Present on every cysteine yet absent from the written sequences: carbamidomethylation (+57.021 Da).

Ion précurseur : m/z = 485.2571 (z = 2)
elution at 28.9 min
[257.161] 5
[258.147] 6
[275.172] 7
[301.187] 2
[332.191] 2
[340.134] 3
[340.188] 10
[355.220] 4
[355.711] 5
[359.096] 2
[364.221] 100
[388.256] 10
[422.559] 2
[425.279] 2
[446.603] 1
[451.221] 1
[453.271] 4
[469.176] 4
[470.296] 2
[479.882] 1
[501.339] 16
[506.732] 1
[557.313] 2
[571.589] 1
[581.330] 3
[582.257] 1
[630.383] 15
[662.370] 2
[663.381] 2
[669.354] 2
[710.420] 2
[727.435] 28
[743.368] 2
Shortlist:
1. [-17.0265]-QMPELLQK (firm, 99%)
Calculated mass: 968.5001 Da
Mass error: -0.5 ppm
Share of listed intensity explained: 89%
From protein: DNA gyrase subunit B (gyrB, Q1DFM8)
Protein's organism: Myxococcus xanthus
Neutral mass: 968.500 Da
What each peak is: 257.161 = y2-H2O; 258.147 = y2-NH3; 275.172 = y2; 340.134 = b3; 340.188 = internal-PEL; 355.220 = y6-H2O++; 355.711 = y6-NH3++; 364.221 = y6++; 388.256 = y3; 453.271 = internal-PELL; 469.176 = b4; 501.339 = y4; 581.330 = internal-PELLQ; 582.257 = b5; 630.383 = y5; 727.435 = y6

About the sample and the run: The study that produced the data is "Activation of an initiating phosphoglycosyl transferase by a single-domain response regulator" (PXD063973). The sample comes from Myxococcus xanthus DK 1622. Recorded for this sample: strain: DK1622 background; material: cells. Enzymatic digestion was performed using trypsin. Tandem mass spectra were obtained on Orbitrap Exploris 480 by means of HCD fragmentation.